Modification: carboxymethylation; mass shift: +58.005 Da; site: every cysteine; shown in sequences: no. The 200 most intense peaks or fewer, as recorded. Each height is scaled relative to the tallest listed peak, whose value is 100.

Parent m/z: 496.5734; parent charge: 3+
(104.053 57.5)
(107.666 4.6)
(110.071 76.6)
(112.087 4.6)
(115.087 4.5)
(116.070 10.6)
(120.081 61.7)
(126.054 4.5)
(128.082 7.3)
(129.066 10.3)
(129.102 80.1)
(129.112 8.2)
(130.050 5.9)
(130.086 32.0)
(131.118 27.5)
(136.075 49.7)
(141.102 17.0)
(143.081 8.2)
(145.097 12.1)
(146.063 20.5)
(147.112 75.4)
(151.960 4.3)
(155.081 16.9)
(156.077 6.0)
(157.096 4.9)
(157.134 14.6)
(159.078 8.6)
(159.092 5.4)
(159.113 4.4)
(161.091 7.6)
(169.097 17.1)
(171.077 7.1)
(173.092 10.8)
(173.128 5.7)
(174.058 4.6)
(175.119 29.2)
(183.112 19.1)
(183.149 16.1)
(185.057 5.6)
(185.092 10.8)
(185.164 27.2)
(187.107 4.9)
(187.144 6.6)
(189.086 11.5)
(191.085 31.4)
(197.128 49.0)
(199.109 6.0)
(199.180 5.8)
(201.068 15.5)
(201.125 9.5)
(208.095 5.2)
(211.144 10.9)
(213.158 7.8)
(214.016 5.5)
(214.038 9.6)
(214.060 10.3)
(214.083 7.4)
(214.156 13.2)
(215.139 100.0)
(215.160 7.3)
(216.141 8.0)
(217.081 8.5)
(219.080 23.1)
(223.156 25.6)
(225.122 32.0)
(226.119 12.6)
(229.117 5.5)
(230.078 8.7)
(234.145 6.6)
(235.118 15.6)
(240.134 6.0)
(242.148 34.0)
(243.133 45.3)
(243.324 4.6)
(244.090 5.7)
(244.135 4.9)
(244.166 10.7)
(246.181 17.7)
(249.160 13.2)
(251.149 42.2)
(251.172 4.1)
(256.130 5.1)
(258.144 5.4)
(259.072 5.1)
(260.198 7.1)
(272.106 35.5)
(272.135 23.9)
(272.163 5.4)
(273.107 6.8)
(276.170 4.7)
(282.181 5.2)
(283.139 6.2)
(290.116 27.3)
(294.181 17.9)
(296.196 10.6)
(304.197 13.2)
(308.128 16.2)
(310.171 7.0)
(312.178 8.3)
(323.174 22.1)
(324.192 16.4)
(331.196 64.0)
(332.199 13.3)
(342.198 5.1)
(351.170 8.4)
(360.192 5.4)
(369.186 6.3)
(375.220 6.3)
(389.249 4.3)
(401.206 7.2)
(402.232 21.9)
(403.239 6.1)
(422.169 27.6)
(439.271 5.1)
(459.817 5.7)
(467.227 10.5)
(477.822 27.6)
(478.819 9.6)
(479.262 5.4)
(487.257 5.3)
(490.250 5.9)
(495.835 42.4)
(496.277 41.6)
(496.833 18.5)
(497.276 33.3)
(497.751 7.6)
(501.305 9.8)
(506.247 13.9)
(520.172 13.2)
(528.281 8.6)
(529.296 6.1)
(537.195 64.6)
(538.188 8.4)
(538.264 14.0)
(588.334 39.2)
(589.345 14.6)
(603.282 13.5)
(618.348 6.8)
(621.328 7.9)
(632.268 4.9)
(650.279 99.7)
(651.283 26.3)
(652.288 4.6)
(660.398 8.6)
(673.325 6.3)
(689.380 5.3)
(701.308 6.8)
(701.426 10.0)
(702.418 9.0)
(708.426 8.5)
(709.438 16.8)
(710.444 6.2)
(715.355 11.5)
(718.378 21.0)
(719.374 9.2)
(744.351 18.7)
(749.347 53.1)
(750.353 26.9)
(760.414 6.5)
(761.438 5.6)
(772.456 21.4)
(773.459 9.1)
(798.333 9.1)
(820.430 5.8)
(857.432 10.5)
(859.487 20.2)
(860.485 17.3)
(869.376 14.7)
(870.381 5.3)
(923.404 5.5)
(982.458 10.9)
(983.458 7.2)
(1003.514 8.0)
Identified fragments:
| m/z | ion |
|---|---|
| 175.119 | y1 +R |
| 467.227 | y3 +YE |
| 538.264 | y4 +A |
| 798.333 | y6 +CV |
| 869.376 | y7 +A |
| 982.458 | y8 +L |
| 272.135 | b2 +RD |
| 369.186 | b3 +P |
| 506.247 | b4 +H |
| 310.171 | b5^2 +L |
| 129.112 | a1 |
| 110.071 | immonium H |
| 112.087 | immonium R-17 |
| 136.075 | immonium Y |
| 870.381 | y7 isotope |
| 983.458 | y8 isotope |
What it could be:
  RDPHLACVAYER (confidence 90%)
Elemental formula: C63H98N20O20S
Theoretical neutral mass: 1486.6987 Da
Precursor error: -0.2 ppm
Matched intensity: 10%
Bond coverage: 8 of 11
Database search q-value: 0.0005
Precursor neutral mass: 1486.698 Da
Order taken from the database: R1-D2, C7-V8, Y10-E11
Likely co-fragmented peptide: LQIENEAAKDEVK [z=3] - y1 147.112, b2 242.148, y2 246.181, y3 375.220, y4 490.250, y5 618.348, y6 689.380

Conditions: Organisms in this study: Callithrix jacchus and Mus musculus. Conditions of this sample: health: normal; time: adult; extract: postsynaptic density fraction. Enzyme used for proteolysis: trypsin. Spectra from Q Exactive HF-X, fragmentation method HCD.